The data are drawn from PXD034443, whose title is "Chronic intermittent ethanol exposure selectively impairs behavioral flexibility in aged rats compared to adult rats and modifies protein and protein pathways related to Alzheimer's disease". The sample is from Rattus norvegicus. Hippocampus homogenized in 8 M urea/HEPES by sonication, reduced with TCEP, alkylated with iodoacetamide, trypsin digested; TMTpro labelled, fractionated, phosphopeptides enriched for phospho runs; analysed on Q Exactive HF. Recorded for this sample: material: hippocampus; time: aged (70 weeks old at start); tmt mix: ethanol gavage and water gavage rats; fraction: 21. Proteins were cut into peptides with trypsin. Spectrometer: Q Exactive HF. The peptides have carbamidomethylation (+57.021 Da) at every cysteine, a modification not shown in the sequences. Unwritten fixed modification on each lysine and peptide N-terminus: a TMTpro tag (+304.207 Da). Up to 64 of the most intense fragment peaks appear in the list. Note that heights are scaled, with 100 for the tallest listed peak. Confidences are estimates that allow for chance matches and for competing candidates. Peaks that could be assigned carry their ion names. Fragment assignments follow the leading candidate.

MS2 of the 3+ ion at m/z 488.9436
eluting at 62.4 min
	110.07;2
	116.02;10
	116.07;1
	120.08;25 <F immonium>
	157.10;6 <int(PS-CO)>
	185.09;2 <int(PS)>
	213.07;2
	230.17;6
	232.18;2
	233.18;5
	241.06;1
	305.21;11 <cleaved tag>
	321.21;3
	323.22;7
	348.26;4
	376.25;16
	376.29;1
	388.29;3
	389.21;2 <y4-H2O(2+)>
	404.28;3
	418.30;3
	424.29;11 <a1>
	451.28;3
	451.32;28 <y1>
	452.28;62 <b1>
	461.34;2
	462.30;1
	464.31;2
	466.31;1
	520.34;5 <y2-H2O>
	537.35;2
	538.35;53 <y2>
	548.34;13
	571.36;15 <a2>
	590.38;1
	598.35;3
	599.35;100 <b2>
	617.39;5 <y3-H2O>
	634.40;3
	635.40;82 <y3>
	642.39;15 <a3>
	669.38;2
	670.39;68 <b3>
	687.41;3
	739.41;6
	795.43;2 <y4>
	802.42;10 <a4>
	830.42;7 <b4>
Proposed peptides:
- FFACPSK, 99%
PTMs: only the fixed ones; Error: -0.2 ppm; Matched intensity: 82%; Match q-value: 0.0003; Observed mass: 1463.809 Da